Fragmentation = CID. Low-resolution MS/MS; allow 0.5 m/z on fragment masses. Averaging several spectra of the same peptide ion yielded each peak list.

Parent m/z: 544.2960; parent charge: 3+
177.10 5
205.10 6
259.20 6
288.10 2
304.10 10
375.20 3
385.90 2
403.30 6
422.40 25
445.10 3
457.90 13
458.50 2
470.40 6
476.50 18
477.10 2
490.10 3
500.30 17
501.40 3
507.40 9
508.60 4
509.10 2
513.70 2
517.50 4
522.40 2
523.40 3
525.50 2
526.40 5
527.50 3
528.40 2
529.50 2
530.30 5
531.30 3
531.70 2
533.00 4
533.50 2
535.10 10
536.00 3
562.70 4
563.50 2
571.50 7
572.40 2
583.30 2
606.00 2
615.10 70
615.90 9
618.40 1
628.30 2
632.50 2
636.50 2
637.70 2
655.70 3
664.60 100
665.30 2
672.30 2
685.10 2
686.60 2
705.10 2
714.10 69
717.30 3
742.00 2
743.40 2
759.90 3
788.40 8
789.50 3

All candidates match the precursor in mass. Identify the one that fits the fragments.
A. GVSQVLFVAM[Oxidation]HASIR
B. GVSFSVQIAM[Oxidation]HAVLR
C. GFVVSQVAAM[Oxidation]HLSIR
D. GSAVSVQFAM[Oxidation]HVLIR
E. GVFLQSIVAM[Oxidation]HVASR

Result: C, GFVVSQVAAM[Oxidation]HLSIR.

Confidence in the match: near certain
Peak assignments: 664.60 = y12^2, 615.10 = y11^2, 714.10 = y13^2, 422.40 = y7^2, 476.50 = y13^3, 457.90 = y8^2, 304.10 = b3, 507.40 = y9^2, 788.40 = b8, 571.50 = y10^2, 403.30 = b4, 205.10 = b2, 177.10 = a2, 789.50 = b8 13C, 717.30 = b7